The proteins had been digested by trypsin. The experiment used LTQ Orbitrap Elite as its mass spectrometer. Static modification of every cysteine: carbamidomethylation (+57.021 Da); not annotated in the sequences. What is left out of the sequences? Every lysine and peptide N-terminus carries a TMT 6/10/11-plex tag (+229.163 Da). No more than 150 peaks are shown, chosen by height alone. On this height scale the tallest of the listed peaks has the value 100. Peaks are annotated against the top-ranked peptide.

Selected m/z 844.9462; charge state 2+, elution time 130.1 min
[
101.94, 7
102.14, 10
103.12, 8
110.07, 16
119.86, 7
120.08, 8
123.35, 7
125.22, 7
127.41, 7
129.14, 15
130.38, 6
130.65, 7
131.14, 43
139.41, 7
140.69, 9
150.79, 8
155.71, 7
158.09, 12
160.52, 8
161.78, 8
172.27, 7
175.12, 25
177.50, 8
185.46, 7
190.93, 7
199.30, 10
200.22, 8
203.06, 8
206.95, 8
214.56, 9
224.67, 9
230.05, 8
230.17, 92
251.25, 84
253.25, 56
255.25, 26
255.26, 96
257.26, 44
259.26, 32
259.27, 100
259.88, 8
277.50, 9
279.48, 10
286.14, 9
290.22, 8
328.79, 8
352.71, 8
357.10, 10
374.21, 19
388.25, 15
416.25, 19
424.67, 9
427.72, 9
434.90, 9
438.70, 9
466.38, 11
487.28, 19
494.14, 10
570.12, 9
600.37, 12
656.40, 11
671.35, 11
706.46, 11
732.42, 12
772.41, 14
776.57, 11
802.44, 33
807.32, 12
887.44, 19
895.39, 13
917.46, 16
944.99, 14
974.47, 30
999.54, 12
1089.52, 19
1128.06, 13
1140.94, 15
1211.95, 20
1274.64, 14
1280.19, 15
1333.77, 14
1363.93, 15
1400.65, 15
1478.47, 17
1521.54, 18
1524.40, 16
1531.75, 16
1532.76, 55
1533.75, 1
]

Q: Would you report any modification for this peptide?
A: No reportable modification.

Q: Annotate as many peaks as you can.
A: 175.12 (y1 +R) | 374.21 (y3 +QA) | 802.44 (y7) | 917.46 (y8 +D) | 1089.52 (y10 +GD) | 416.25 (b1 +W) | 487.28 (b2 +A) | 600.37 (b3 +I) | 772.41 (b5 +GD) | 887.44 (b6 +D) | 974.47 (b7 +S) | 158.09 (y1-NH3) | 388.25 (a1) | 230.17 (tag ion) | 129.14 (tag reporter) | 131.14 (tag reporter)

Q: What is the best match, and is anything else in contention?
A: WAIGDDSVIEQAR (firm)

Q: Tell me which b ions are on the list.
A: b1, b2, b3, b5, b6 and b7.